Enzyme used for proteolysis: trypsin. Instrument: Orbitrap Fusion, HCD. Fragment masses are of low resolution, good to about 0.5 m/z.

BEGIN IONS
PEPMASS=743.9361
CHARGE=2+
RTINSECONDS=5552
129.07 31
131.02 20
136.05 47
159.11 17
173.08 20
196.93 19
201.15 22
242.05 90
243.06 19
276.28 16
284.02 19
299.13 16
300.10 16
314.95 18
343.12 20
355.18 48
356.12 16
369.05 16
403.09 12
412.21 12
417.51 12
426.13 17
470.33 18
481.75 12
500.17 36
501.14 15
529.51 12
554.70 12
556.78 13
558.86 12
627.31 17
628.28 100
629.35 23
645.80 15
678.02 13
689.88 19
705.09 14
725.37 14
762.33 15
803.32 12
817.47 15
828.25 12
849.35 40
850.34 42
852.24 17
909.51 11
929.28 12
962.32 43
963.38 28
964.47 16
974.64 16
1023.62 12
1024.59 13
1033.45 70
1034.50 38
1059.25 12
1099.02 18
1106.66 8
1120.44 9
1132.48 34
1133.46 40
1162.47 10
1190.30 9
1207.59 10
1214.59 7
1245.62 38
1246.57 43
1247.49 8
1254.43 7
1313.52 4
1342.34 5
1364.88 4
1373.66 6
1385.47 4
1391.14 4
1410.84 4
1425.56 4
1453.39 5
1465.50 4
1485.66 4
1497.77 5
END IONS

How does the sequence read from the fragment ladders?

The neutral mass is 1485.858 Da for the 2+ precursor at m/z 743.9361.

y series read C-terminus first; origin at water plus a proton (19.018):
y ion 403.09: +384.07 = a gap that this step does not resolve
y ion 500.17: +97.08 = P
y ion 762.33: +262.16 = possibly D + F, or D + M(+15.99), or M + M, or V + Y
y ion 849.35: +87.02 = S
y ion 962.32: +112.97 = L/I
y ion 1033.45: +71.13 = A
y ion 1132.48: +99.03 = V
y ion 1245.62: +113.14 = L/I
y ion 1373.66: +128.04 = K/Q
End of the y ladder to MH+: 113.20 = L/I

Series: b; read from: N-terminus; start: a proton (1.007):
b2 242.05: +241.04 = possibly K/Q + L/I
b3 355.18: +113.13 = L/I
b ion 725.37: +370.19 = a gap that this step does not resolve

What the steps support is L(K/Q)LVALS<262.16>P<384.07>; they leave the rest open. L is written for L/I.

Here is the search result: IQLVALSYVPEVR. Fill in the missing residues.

262.16 = YV (calculated 262.132)
384.07 = EVR (calculated 384.212)
Its calculated mass is 1485.856 Da, and the precursor gives 1485.858.

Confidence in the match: 0.99
Interpreted peaks: 136.05 Imm-Y | 242.05 b_2 | 355.18 b_3 | 356.12 b_3 isotope | 403.09 y_3 | 426.13 a_4 | 481.75 y_8 2+ | 500.17 y_4 | 501.14 y_4 isotope | 725.37 b_7 | 762.33 y_6 | 849.35 y_7 | 962.32 y_8 | 963.38 y_8 isotope | 1033.45 y_9 | 1034.50 y_9 isotope | 1132.48 y_10 | 1245.62 y_11 | 1373.66 y_12